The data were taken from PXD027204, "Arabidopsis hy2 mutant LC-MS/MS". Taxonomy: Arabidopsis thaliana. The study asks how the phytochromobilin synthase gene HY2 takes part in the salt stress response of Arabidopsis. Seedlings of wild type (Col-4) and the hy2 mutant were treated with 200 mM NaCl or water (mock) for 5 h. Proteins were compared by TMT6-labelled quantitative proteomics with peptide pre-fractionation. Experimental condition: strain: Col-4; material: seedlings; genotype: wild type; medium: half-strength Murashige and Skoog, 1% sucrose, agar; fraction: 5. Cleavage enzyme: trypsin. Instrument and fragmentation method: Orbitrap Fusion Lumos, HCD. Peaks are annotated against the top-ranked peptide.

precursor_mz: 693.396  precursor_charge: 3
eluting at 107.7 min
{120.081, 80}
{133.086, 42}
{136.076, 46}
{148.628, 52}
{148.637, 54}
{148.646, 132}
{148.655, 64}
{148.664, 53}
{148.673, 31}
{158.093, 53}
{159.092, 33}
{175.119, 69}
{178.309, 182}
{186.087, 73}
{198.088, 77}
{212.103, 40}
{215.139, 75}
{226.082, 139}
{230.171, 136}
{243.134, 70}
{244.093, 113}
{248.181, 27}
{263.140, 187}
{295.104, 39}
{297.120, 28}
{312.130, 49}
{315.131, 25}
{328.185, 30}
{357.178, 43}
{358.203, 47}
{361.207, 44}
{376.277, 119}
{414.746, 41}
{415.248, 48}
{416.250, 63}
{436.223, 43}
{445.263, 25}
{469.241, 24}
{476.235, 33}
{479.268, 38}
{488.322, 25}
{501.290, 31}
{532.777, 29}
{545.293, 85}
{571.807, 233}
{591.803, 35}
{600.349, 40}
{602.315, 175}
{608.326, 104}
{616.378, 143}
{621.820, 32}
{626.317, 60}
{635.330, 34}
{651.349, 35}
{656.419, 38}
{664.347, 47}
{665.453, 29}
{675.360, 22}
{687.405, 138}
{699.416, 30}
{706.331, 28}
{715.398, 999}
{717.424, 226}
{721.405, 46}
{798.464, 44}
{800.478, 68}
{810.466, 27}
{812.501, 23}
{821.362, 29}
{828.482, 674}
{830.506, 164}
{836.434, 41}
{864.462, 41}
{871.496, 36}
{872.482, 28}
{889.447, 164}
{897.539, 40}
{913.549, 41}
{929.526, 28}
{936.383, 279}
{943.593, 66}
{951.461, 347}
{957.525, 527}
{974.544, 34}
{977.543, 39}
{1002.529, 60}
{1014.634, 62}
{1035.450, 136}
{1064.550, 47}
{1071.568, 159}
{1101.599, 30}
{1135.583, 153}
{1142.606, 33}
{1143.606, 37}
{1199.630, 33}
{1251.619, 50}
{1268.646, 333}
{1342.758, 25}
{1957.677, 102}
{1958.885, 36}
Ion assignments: 175.119 (y1) | 488.322 (y4) | 616.378 (y6) | 717.424 (y7) | 830.506 (y8) | 943.593 (y9) | 1014.634 (y10) | 445.263 (b2) | 608.326 (b3) | 721.405 (b4) | 836.434 (b5) | 951.461 (b6) | 1064.550 (b7) | 1135.583 (b8) | 158.093 (y1-NH3) | 699.416 (y7-H2O) | 812.501 (y8-H2O) | 872.482 (y16-H2O^2) | 136.076 (imm(Y)) | 230.171 (cleaved tag)
Hits:
- [+229.1629]-SQYLDDIAILTGATVIR | 99%
Calculated monoisotopic mass: 2077.1622 Da; Explained intensity: 20%; Bonds covered: 12 of 16; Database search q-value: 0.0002; Neutral mass: 2077.166 Da; Residues whose order the peaks leave open: S1-Q2, G12-A13, T14-I16